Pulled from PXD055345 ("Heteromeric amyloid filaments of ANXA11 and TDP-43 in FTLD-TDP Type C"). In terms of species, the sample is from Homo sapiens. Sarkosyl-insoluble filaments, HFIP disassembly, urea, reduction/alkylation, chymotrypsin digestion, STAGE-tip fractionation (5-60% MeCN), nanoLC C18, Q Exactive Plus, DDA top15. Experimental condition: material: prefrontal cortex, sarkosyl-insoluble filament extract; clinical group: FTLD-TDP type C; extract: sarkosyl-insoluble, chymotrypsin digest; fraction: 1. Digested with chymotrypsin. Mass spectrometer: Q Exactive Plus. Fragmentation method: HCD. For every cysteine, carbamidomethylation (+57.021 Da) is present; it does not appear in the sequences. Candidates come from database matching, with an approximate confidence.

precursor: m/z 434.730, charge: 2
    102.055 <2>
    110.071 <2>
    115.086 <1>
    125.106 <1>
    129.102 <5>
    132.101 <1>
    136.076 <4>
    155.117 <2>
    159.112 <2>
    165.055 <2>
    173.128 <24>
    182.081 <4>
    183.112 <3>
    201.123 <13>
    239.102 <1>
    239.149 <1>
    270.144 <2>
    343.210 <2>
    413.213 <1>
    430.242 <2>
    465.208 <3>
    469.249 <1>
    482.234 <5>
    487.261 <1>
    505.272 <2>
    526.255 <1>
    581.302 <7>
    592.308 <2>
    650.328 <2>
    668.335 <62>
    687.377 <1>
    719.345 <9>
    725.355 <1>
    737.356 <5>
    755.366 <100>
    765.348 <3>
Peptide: ISSVRSGY
Match probability: 99%
Modifications: none
Protein: Neurofilament light polypeptide (NEFL, P07196)
Protein positions: 26-33
Taxon: Homo sapiens
Specificity: one end was not made by the enzyme
Fragment ions:
* 136.076 = imm. Y
* 173.128 = a2
* 182.081 = y1
* 183.112 = b2-H2O
* 201.123 = b2
* 239.102 = y2
* 270.144 = b3-H2O
* 343.210 = int SVR
* 430.242 = int SSVR
* 465.208 = y4-NH3
* 482.234 = y4
* 581.302 = y5
* 650.328 = y6-H2O
* 668.335 = y6
* 687.377 = b7
* 737.356 = y7-H2O
* 755.366 = y7